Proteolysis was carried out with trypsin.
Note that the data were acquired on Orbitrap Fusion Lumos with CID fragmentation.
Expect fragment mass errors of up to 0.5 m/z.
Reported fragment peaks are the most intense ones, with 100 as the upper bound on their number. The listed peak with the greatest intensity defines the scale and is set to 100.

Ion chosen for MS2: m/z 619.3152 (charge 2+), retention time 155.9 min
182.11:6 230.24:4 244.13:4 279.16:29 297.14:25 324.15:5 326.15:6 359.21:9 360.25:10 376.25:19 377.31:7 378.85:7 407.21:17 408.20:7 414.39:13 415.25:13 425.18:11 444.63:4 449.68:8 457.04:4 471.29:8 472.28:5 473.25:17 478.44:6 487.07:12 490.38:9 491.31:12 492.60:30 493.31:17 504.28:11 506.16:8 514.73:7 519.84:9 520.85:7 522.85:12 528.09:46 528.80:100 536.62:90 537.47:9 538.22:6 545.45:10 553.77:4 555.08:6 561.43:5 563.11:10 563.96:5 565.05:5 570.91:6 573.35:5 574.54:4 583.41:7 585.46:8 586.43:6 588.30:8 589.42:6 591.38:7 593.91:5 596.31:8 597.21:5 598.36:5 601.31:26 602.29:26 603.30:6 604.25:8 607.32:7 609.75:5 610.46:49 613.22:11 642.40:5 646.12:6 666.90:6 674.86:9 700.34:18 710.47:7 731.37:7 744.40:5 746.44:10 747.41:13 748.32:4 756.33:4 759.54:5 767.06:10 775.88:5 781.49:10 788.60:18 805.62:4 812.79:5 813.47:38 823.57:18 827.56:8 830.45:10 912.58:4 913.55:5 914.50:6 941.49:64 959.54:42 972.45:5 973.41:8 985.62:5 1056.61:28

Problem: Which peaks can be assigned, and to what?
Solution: y1 at 182.11; y2 at 297.14; y3 at 425.18; b2 at 415.25; b4 at 585.46; b5 at 700.34; b6 at 813.47; b7 at 941.49; b8 at 1056.61; y2-H2O at 279.16; a7 at 913.55; p-H2O²⁺ at 610.46

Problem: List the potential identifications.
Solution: (+229.16)-GQLGDLQDY, probability 99%

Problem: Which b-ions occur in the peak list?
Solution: b2, b4, b5, b6, b7 and b8.

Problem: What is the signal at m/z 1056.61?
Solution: Identity of m/z 1056.61: b8 - the first 8 residues (GQLGDLQD), charge 1+.